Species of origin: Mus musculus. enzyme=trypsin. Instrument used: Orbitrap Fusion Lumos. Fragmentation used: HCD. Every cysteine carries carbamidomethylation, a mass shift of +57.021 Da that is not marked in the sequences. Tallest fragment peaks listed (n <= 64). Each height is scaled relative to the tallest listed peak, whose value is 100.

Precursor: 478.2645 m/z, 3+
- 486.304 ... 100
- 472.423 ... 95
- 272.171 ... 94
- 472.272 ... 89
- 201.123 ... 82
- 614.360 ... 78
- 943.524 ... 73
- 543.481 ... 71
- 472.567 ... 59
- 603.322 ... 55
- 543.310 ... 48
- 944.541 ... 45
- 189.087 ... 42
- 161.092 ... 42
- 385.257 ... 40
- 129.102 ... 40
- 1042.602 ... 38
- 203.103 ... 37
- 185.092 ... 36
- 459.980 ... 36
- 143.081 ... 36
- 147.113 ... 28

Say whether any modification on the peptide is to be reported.
Yes, namely a diglycine remnant of ubiquitin on K7.

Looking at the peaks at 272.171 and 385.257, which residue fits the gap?
The gap is 113.086, which matches leucine or isoleucine (L/I), residue mass 113.084.

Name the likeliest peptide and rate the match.
STTTVSK(gg)QTLPR [confident, 99%]

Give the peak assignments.
161.09: a2; 185.09: internal TT-18; 189.09: b2; 201.12: internal TV; 203.10: internal TT; 272.17: y2; 385.26: y3; 472.27: y7^2+; 486.30: y4; 614.36: y5; 943.52: y7; 1042.60: y8

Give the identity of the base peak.
Identity of m/z 486.304: y4 - the last 4 residues (TLPR), charge 1+.

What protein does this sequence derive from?
LIM domain-binding protein 3 (Ldb3, Q9JKS4), residues 501 to 512.